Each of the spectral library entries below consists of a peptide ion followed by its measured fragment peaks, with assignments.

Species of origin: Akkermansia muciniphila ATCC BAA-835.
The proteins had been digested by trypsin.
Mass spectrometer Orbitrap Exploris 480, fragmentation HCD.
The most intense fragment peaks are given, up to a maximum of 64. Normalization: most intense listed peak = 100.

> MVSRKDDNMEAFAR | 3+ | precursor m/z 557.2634
<pre>
104.0529 : 58 imm. M
110.0713 : 38
120.0807 : 11 imm. F
129.1021 : 42
136.0756 : 15
141.1024 : 13
158.1006 : 17
169.0972 : 28
175.1189 : 25 y1
203.1214 : 72 a2
215.1387 : 10
231.1165 : 14 b2
240.1345 : 20
274.1402 : 11
387.2300 : 13
393.2245 : 27 y3
416.7032 : 18 b7 2+
419.5758 : 49
451.2703 : 14
464.2622 : 94 y4
465.2779 : 13
486.2618 : 11
492.7298 : 10
501.2448 : 49
515.2538 : 19
531.8102 : 10
539.2969 : 14
541.6213 : 11
551.5888 : 11 p-NH3 3+
575.2927 : 22 y5-H2O
580.3340 : 20
593.3043 : 100 y5
602.2913 : 11
618.8437 : 22
628.8598 : 43
641.8474 : 55
649.3472 : 15
649.5478 : 14
649.7454 : 10
655.1458 : 16
655.3496 : 12
671.8544 : 16
680.3633 : 20
687.3696 : 12
698.3928 : 14
698.8852 : 11
699.3210 : 9
706.4349 : 22
711.3425 : 10
711.8245 : 23 y12-NH3 2+
715.8845 : 9
720.3406 : 97 y12 2+
724.3450 : 30 y6
728.8914 : 48
761.3621 : 16 y13-NH3 2+
769.8743 : 55 y13 2+
832.4014 : 15 b7
838.3901 : 18 y7
847.3618 : 10
861.4622 : 17
874.5210 : 11
929.4150 : 21 b8-NH3
945.5522 : 27
946.4630 : 12
</pre>
Estimated confidence: firm, 99%

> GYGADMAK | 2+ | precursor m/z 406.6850
<pre>
101.0707 : 4 int(GA-CO)
104.0528 : 5 imm. M
110.0712 : 16
120.0803 : 3
129.0659 : 2 int(GA)
129.1021 : 16 y1-H2O
130.0860 : 7 y1-NH3
136.0755 : 69 imm. Y
147.1127 : 11 y1
175.1189 : 7
193.0970 : 100 a2
200.1395 : 4 y2-H2O
218.1498 : 13 y2
221.0921 : 9 b2
223.1552 : 3
233.0925 : 2
234.1445 : 3
244.0929 : 14 int(GAD)
244.6396 : 1
247.0749 : 2 int(DM)
250.1186 : 7 a3
251.1510 : 2
270.1087 : 2
278.1133 : 5 b3
279.6725 : 2
299.1346 : 7
305.1826 : 4
312.6459 : 2
315.1305 : 5
347.1367 : 2
349.1903 : 11 y3
362.7022 : 2
370.1718 : 5
372.2267 : 2
375.1325 : 6 int(GADM)
378.1757 : 2 y7 2+
379.2082 : 2
389.6721 : 2
397.6801 : 2 p-H2O 2+
401.1488 : 2
402.2437 : 1
418.1705 : 3
436.2227 : 8
446.1700 : 8 b5-H2O
446.2677 : 2
458.2512 : 10
464.2158 : 8 y4
465.2254 : 1
488.2744 : 2
516.2670 : 2
535.2786 : 8
536.2740 : 2
556.3487 : 1
557.2441 : 1
558.3350 : 8
570.3292 : 2
573.2783 : 1
574.2717 : 2
588.2805 : 1
592.2754 : 81 y6
613.3611 : 2
627.3289 : 3
700.4017 : 2
701.3326 : 2
</pre>
Estimated confidence: firm, 99%

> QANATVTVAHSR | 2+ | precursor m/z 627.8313
<pre>
101.0711 : 12 a1
154.0968 : 9
155.0817 : 11
172.1080 : 18 a2
175.1185 : 7 y1
182.0925 : 13 b2-H2O
183.0760 : 7 b2-NH3
186.0886 : 4 int(AN)
199.0900 : 2
200.1031 : 23 b2
252.0976 : 3
262.1508 : 10 y2
269.1253 : 4
296.1367 : 7 b3-H2O
297.1190 : 32 b3-NH3
314.1459 : 13 b3
340.1603 : 6
367.1737 : 9 b4-H2O
368.1537 : 15 b4-NH3
385.1747 : 6
399.2091 : 15 y3
423.1979 : 3
424.1859 : 3
434.1708 : 5
435.7478 : 4 y8 2+
450.2142 : 6
451.1930 : 29
452.1779 : 7
462.2570 : 3 y9-H2O 2+
468.2213 : 4 b5-H2O
469.2027 : 16 b5-NH3
470.2479 : 40 y4
471.2574 : 9 y9 2+
486.2326 : 3 b5
522.2683 : 3
528.2769 : 6
550.2627 : 10
563.8053 : 4 y11 2+
567.2879 : 6 b6-H2O
569.3148 : 25 y5
584.3562 : 4
601.3120 : 3
601.8076 : 3
609.8201 : 8
610.3134 : 27
618.8265 : 100 p-H2O 2+
619.8179 : 13
651.3179 : 4
653.3429 : 4 y6-NH3
670.3626 : 97 y6
750.3808 : 3
769.4316 : 66 y7
852.4838 : 3
853.4618 : 3
870.4793 : 73 y8
941.5173 : 32 y9
1028.4749 : 3
1037.5549 : 3 y10-H2O
1038.5477 : 6
1055.5586 : 63 y10
1126.5957 : 10 y11
1127.6136 : 4
1137.5757 : 8
1138.5651 : 3
</pre>
Estimated confidence: firm, 99%

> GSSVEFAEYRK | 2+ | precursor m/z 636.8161
<pre>
101.0710 : 8
102.0551 : 16 imm. E
110.0714 : 7
129.1022 : 15 y1-H2O
141.1021 : 7
147.1129 : 9 y1
159.1127 : 14 int(SV-CO)
169.0974 : 6 int(SV-H2O)
169.1337 : 15
175.1191 : 6
187.1079 : 7 int(SV)
196.0717 : 9
197.1289 : 8
214.0824 : 29 b3-H2O
226.1186 : 7
229.1185 : 6 int(VE)
232.0930 : 7 b3
285.1560 : 12
303.1679 : 8
313.1508 : 18 b4-H2O
326.1721 : 7
347.1943 : 7
355.6835 : 7
356.1852 : 7
439.2423 : 7
442.1927 : 7 b5-H2O
460.2799 : 7
462.7330 : 12 y7-H2O 2+
466.2772 : 19 y3
471.7386 : 10 y7 2+
510.2804 : 8
521.2726 : 8 y8 2+
538.2626 : 6
564.7878 : 11 y9 2+
595.3203 : 19 y4
599.3121 : 7
627.8127 : 7 p-H2O 2+
628.3255 : 8
639.3209 : 31
666.3573 : 45 y5
682.3637 : 15
685.3740 : 12
686.3961 : 8
710.3582 : 55
742.4100 : 18
796.3718 : 7
813.4260 : 77 y6
871.4523 : 9
872.4537 : 11
878.4810 : 6
879.4911 : 7
903.4582 : 10
904.4631 : 16
906.4809 : 11
907.4820 : 12
924.4575 : 12 y7-H2O
942.4692 : 100 y7
975.4962 : 6
1000.4935 : 13
1001.4969 : 17
1036.5237 : 8
1041.5361 : 14 y8
1100.5624 : 7
1128.5659 : 8 y9
</pre>
Estimated confidence: firm, 99%